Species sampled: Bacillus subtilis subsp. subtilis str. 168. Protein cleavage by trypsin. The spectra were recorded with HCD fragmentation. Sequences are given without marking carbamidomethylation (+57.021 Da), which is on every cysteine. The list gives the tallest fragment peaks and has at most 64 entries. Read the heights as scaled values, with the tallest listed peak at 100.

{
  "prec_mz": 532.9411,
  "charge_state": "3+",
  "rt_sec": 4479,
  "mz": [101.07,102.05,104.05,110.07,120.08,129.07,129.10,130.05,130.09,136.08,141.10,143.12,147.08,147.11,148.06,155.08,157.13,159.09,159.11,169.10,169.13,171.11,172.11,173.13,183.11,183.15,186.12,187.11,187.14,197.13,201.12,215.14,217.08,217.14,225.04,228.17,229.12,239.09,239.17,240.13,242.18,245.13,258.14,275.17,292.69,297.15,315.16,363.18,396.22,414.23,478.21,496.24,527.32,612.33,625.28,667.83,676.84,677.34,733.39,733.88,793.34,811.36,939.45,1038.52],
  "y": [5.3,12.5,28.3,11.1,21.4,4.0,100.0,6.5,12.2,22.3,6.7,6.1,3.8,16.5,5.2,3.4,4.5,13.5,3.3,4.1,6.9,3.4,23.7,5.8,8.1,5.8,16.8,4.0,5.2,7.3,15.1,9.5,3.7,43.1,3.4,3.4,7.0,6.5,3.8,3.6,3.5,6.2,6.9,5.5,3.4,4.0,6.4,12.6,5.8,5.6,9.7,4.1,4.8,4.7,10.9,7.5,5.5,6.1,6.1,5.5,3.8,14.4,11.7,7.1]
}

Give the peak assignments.
| m/z | ion |
|---|---|
| 147.11 | y1 +K |
| 363.18 | y3 +SE |
| 478.21 | y4 +N[+0.9840] |
| 625.28 | y5 +F |
| 811.36 | y6 +W |
| 939.45 | y7 +K |
| 1038.52 | y8 +V |
| 612.33 | y10++ +GK |
| 676.84 | y11++ +E |
| 733.39 | y12++ +L |
| 245.13 | b2 +ML |
| 129.10 | y1-H2O |
| 130.09 | y1-NH3 |
| 258.14 | y2-H2O |
| 793.34 | y6-H2O |
| 667.83 | y11-H2O++ |
| 217.14 | a2 |
| 297.15 | internal EGK-H2O |
| 315.16 | internal EGK |
| 414.23 | internal EGKV |
| 102.05 | Imm-E |
| 104.05 | Imm-M |
| 120.08 | Imm-F |
| 159.09 | Imm-W |
| 677.34 | y11++ M+1 |

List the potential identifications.
MLEGKVKWFN[+0.9840]SEK
Probability: 99%

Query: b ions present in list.
b2.

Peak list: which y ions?
y1, y3, y4, y5, y6, y7, y8, y10, y11 and y12.